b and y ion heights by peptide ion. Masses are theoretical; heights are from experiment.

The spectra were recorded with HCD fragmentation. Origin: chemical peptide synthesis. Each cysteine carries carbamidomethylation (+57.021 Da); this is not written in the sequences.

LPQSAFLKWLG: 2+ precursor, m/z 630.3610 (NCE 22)
189.123 14 y2
211.144 8 b2
339.203 7 b3
375.203 15 y3
426.235 6 b4
497.272 15 b5
503.298 15 y4
525.293 13 y9++
536.303 36 b9++
573.819 77 y10++
592.845 100 b10++
616.382 9 y5
644.340 27 b6
757.424 22 b7
763.450 20 y6
834.487 8 y7
885.519 26 b8
921.519 16 y8
1049.578 14 y9
1071.599 21 b9
1146.631 2 y10

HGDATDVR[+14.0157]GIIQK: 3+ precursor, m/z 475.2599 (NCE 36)
147.113 42 y1
195.088 62 b2
275.171 7 y2
310.115 29 b3
381.152 17 b4
388.255 5 y3
414.277 48 y7++
433.709 6 b8++
462.220 38 b9++
482.199 2 b5
518.762 100 b10++
558.361 2 y5
575.304 44 b11++
597.226 65 b6
615.346 2 y11++
639.333 10 b12++
643.857 5 y12++
696.295 5 b7
942.573 2 y8
1036.517 8 b10

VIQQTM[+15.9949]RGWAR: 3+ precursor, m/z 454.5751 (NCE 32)
175.119 15 y1
213.160 12 b2
246.156 2 y2
323.183 2 y5++
396.700 2 y6++
432.235 4 y3
447.224 8 y7++
489.257 8 y4
511.253 25 y8++
575.283 100 y9++
631.825 29 y10++